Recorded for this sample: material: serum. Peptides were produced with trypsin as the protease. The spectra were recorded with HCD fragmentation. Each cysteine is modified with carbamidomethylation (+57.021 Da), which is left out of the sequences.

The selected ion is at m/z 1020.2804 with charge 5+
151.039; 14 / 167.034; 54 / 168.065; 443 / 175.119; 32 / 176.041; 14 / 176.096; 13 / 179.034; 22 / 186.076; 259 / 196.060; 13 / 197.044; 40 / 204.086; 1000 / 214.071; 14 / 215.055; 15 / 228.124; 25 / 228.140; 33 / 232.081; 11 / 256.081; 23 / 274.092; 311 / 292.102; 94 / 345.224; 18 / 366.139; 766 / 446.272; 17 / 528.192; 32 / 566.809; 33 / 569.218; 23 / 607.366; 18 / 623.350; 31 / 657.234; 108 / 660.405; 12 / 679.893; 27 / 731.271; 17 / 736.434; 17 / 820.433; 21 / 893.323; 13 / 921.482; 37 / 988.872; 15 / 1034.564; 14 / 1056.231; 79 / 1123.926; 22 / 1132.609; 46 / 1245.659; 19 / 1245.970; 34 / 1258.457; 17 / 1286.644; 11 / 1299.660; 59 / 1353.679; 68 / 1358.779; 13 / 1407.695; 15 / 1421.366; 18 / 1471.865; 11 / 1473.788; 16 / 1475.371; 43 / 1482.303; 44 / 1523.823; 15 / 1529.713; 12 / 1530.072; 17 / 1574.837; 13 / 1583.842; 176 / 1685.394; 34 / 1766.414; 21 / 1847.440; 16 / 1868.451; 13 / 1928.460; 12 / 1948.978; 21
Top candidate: LSLHRPALEDLLLGSEANLTCTLTGLR, glycosylated (about 2134 Da of glycan, composition uncertain) - high, 90%
Interpreted peaks:
mz,ion
175.119,y(1)
345.224,y(3)
446.272,y(4)
660.405,y(6)
820.433,y(7)
921.482,y(8)
1034.564,y(9)
607.366,b(5)
1132.609,b(10)
566.809,b(10)²⁺
623.350,b(11)²⁺
1358.779,b(12)
679.893,b(12)²⁺
1471.865,b(13)
736.434,b(13)²⁺
168.065,HexNAc-2H2O oxonium
186.076,HexNAc-H2O oxonium
204.086,HexNAc oxonium
366.139,HexHexNAc oxonium
528.192,Hex2HexNAc oxonium
1056.231,Y1³⁺
1123.926,Y2³⁺
1482.303,Y0²⁺
1583.842,Y1²⁺
1685.394,Y2²⁺
1766.414,Y3²⁺
1847.440,Y4²⁺
1928.460,Y5²⁺